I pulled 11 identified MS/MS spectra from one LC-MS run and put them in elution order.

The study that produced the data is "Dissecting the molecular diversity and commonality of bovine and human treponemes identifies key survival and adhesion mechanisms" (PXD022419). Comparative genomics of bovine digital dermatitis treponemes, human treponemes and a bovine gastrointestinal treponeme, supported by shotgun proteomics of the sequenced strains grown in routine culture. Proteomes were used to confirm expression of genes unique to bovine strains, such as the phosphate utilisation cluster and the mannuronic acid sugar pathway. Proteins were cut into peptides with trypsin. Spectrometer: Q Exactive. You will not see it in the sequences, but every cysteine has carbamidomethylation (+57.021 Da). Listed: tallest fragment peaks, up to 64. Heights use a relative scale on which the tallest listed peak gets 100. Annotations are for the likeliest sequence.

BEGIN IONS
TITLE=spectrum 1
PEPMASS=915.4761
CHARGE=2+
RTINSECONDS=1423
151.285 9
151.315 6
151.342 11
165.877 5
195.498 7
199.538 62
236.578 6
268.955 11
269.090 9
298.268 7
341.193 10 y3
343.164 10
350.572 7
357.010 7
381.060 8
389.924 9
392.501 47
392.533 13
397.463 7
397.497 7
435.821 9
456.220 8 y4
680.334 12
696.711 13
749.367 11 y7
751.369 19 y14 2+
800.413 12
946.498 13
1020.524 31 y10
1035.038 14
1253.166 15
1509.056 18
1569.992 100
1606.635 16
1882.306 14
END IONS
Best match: TKVHMNVGTIGHVDHGK
Probability: 90%
Close rivals: nothing close
Calculated mass: 1828.9366 Da
Mass error: +0.6 ppm

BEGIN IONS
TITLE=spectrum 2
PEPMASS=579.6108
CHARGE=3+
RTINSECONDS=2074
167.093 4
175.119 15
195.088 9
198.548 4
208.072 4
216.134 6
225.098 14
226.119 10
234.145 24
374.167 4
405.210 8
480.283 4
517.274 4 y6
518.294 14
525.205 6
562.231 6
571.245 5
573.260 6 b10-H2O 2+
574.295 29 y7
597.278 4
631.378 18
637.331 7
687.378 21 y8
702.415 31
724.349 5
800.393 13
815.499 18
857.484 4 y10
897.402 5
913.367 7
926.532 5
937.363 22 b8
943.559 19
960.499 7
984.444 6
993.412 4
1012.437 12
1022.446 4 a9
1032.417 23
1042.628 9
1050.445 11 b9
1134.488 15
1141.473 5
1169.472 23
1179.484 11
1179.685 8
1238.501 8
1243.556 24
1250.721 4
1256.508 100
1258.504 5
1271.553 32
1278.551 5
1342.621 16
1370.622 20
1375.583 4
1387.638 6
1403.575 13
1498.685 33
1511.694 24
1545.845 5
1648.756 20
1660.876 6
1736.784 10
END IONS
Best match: FTHGNCYGIIGANGAGK
Probability: 90%
Close rivals: nothing close
Calculated mass: 1735.8100 Da
Mass error: +0.3 ppm

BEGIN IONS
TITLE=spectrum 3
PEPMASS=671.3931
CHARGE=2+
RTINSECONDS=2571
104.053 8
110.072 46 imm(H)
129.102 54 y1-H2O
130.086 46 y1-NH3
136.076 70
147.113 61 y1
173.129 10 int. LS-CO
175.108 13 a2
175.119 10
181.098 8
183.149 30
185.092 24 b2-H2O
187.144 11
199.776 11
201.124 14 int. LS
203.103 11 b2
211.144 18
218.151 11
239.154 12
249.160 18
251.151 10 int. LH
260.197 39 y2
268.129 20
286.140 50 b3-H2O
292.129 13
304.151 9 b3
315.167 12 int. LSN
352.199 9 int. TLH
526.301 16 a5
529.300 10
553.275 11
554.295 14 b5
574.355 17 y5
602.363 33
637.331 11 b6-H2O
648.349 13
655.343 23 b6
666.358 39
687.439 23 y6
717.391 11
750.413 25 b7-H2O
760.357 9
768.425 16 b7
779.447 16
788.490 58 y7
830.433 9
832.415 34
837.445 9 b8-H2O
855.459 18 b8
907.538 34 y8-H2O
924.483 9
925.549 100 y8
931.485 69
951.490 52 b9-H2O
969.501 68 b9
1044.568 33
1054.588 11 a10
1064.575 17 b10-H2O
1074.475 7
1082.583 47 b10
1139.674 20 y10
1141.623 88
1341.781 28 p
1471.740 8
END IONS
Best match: TTTLHTLSNIIK
Probability: 99%
Close rivals: nothing close
Calculated mass: 1340.7664 Da
Mass error: +3.9 ppm

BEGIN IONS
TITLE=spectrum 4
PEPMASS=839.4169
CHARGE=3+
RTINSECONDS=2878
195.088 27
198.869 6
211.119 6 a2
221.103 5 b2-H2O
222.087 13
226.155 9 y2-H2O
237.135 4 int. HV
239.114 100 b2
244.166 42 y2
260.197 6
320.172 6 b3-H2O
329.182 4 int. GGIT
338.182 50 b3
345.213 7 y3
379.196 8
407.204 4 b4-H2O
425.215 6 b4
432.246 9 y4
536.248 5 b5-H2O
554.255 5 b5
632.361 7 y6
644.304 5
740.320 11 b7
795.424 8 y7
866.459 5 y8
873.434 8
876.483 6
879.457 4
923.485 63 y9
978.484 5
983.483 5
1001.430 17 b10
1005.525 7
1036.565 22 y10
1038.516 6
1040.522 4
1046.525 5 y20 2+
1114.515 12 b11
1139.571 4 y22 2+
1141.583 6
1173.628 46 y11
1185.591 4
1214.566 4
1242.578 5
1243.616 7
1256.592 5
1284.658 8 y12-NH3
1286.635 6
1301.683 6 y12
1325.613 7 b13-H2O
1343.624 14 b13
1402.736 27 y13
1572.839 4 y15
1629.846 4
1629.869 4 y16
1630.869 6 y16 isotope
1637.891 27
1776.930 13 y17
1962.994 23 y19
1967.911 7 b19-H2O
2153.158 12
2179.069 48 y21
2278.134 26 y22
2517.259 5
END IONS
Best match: THVSEGEFGGITQHIGAYTVSTPK
Probability: 99%
Close rivals: nothing close
Calculated mass: 2515.2343 Da
Mass error: -2.2 ppm

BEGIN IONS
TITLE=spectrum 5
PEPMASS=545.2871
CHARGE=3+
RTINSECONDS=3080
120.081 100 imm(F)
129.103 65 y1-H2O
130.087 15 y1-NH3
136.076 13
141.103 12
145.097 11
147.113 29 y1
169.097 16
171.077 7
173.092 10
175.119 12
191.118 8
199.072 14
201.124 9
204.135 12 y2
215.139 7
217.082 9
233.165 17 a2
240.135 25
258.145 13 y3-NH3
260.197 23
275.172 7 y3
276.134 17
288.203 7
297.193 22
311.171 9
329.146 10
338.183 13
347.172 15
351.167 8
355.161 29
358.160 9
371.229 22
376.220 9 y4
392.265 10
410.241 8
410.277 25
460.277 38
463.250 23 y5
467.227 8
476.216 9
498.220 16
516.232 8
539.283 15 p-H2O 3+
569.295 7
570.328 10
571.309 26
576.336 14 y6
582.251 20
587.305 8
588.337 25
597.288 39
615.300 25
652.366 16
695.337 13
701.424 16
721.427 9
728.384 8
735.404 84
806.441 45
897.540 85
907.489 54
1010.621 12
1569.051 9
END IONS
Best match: IFPAADVSEQISTAGK
Probability: 90%
Close rivals: nothing close
Calculated mass: 1632.8359 Da
Mass error: +2.2 ppm
Probably mixed in: EKEEVITAFQAELK (3+, m/z 545.63): y2 260.197, y4 460.277, b4 516.232, y5 588.337, b5 615.300, b6 728.384, y6 735.404, y7 806.441, y8 907.489

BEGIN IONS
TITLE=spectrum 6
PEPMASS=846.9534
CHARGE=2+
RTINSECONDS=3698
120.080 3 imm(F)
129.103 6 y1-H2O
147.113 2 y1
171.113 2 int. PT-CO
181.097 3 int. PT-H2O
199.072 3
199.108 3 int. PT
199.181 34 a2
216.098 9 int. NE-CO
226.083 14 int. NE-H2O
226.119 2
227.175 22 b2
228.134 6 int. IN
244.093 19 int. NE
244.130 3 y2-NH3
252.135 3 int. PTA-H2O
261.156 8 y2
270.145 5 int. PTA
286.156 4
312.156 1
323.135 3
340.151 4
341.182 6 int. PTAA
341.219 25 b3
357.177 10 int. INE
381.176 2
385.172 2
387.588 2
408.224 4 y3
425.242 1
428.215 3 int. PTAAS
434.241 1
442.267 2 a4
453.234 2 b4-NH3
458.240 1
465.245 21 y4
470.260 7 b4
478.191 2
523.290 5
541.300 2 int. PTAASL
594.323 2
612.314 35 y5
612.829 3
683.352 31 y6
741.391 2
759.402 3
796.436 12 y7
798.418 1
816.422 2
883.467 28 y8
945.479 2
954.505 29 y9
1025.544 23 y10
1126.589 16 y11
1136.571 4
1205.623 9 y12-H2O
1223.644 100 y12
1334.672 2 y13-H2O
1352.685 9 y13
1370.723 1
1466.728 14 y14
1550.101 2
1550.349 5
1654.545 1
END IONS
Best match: IINEPTAASLAFGFNK
Probability: 99%
Close rivals: nothing close
Calculated mass: 1691.8883 Da
Mass error: +2.3 ppm

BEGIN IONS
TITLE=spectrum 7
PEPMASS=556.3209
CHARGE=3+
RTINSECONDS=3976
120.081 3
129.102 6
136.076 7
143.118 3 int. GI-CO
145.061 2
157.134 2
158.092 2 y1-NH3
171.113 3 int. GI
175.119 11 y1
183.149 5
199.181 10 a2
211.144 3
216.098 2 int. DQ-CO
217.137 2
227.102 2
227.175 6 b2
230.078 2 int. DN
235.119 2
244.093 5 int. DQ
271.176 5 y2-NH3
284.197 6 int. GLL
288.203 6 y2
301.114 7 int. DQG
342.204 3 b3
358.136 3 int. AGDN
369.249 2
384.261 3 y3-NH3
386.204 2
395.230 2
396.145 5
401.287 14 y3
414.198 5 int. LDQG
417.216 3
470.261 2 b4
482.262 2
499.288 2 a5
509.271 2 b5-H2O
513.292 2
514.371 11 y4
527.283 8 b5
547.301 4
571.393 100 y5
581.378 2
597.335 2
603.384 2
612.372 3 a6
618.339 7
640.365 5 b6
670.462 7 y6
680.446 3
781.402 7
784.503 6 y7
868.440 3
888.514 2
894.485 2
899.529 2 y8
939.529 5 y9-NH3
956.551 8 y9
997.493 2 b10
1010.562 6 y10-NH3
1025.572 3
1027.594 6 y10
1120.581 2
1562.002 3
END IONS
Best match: LLDQGIAGDNVGLLLR
Probability: 99%
Close rivals: nothing close
Calculated mass: 1665.9414 Da
Mass error: -0.3 ppm

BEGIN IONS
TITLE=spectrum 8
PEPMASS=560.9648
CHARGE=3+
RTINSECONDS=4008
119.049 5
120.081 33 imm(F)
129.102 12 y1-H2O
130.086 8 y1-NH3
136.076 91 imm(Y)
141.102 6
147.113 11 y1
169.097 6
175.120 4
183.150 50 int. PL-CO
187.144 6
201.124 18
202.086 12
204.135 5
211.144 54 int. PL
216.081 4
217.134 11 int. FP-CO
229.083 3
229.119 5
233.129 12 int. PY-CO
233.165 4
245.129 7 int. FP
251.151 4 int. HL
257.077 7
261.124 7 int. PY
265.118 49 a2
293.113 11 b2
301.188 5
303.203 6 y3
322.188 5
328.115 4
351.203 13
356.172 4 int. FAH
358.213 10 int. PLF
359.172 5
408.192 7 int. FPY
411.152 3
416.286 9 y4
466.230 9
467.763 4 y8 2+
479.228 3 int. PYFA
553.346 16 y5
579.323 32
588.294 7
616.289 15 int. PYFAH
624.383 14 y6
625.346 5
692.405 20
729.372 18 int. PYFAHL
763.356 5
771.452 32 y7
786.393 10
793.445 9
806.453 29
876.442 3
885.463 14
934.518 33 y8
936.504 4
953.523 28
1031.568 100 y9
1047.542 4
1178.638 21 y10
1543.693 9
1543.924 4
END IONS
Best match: YEPLFPYFAHLGVK
Probability: 99%
Close rivals: nothing close
Calculated mass: 1679.8712 Da
Mass error: +0.8 ppm
Probably mixed in: APFNLGSIFR (2+, m/z 561.31): b2 169.097, y1 175.120, y2 322.188, y5 579.323, y6 692.405, y7 806.453, y8 953.523

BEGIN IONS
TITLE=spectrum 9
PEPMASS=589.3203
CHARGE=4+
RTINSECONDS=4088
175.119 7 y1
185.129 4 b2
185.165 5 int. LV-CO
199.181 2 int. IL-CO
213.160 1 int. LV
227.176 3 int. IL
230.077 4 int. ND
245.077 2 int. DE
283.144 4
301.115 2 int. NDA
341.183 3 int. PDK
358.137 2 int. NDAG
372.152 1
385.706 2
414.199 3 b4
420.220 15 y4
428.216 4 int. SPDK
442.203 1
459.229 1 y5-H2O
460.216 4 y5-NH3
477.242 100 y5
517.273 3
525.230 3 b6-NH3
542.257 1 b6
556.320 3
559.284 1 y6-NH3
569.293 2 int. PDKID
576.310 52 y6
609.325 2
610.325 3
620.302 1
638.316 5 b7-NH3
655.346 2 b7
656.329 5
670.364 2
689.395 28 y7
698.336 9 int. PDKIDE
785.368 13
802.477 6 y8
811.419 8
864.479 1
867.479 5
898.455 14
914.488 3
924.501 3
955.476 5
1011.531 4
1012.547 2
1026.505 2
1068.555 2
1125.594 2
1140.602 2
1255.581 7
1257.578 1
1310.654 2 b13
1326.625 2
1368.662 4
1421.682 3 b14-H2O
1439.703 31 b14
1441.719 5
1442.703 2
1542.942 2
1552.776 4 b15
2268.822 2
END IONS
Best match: ALNDAGISPDKIDEILLVGGSTR
Probability: 99%
Close rivals: nothing close
Calculated mass: 2353.2489 Da
Mass error: +1.4 ppm

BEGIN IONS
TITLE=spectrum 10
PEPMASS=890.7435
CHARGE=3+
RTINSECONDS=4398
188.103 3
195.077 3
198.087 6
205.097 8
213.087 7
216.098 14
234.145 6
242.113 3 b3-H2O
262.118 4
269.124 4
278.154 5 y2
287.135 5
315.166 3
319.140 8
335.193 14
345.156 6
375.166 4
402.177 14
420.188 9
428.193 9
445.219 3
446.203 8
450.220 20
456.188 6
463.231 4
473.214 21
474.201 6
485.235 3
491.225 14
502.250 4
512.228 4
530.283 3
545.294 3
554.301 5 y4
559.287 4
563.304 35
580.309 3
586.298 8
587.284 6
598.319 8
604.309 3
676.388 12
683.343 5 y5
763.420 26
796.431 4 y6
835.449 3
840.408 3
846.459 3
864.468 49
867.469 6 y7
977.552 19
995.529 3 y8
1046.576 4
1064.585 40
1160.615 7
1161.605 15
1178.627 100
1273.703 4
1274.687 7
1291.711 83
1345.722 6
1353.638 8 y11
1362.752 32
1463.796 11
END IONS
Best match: ATSVGDEGGFAPDLDNEQALEYIMK
Probability: 90%
Close rivals: nothing close
Calculated mass: 2669.2167 Da
Mass error: -3.0 ppm
Probably mixed in: GFNTAINSLTSILDTSK (2+, m/z 891.47): b2 205.097, y2 234.145, b3 319.140, y3 335.193, b4 420.188, y4 450.220, b5 491.225, y5 563.304, b6 604.309, y6 676.388, y7 763.420, y8 864.468, y9 977.552, y10 1064.585, y11 1178.627, y12 1291.711, y13 1362.752, y14 1463.796

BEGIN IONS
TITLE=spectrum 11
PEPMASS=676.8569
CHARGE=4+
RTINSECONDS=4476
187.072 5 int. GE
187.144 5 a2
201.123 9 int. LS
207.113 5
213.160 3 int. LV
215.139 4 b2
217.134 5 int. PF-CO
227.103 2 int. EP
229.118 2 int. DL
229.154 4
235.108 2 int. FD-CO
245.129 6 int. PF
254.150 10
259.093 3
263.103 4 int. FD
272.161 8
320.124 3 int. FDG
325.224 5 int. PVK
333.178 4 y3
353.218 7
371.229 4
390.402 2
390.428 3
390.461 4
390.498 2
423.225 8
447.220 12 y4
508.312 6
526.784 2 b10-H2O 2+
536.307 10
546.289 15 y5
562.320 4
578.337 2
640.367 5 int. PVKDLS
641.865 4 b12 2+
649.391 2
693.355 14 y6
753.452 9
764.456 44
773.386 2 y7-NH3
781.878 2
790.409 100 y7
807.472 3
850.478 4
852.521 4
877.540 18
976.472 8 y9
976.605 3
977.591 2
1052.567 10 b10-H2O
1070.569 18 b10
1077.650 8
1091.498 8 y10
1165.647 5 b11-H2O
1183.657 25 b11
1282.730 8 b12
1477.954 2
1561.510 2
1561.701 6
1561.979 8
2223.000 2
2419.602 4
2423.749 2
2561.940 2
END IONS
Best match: ITSEPVKDLSLVLAFDGEPFVNGEK
Probability: 90%
Close rivals: nothing close
Calculated mass: 2703.4007 Da
Mass error: -0.8 ppm